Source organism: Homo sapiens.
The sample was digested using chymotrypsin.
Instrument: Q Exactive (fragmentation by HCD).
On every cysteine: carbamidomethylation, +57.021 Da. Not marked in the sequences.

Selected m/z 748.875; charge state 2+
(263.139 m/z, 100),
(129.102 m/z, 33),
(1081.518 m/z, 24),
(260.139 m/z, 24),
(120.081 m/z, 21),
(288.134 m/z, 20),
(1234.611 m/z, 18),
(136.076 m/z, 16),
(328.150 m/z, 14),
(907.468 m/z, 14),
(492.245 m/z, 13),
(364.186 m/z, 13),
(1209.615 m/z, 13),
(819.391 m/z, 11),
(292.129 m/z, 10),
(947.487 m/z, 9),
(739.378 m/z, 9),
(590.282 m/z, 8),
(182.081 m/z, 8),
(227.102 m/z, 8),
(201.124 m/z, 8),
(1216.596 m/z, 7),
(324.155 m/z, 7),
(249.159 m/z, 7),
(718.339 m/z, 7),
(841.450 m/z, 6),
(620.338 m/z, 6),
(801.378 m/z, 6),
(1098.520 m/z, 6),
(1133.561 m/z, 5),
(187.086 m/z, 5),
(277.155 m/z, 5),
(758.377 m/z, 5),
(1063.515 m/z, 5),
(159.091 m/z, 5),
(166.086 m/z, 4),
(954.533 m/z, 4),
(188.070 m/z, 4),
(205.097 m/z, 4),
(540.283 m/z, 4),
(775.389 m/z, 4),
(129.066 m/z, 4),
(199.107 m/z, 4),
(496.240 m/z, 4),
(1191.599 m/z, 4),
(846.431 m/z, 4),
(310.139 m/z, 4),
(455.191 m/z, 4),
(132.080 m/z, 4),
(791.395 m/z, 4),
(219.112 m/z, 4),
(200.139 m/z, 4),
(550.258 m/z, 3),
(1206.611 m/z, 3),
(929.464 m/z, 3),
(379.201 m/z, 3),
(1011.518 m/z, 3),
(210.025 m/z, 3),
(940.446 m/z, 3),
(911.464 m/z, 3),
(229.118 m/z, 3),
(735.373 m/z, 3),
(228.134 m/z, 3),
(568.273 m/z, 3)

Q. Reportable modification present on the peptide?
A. No modification to report.

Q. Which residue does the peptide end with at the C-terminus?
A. Phenylalanine (F)

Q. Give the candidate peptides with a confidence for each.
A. TWKPPEPAPETPF
Confidence: almost certain

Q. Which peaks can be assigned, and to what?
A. 120.081 imm. F | 159.091 imm. W | 166.086 y1 | 199.107 internal TP | 227.102 internal PE | 260.139 a2 | 263.139 y2 | 288.134 b2 | 310.139 internal PET-H2O | 324.155 internal PPE | 328.150 internal PET | 364.186 y3 | 492.245 internal PPEPA | 496.240 internal PAPET | 590.282 y5 | 739.378 b6 | 758.377 y7 | 907.468 b8 | 1063.515 y10-H2O | 1081.518 y10 | 1133.561 b10 | 1191.599 y11-H2O | 1206.611 a11 | 1209.615 y11 | 1216.596 b11-H2O | 1234.611 b11

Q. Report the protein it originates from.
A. Obscurin-like protein 1 (OBSL1, O75147), residues 537 to 549.

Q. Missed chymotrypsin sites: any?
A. 1: after W2.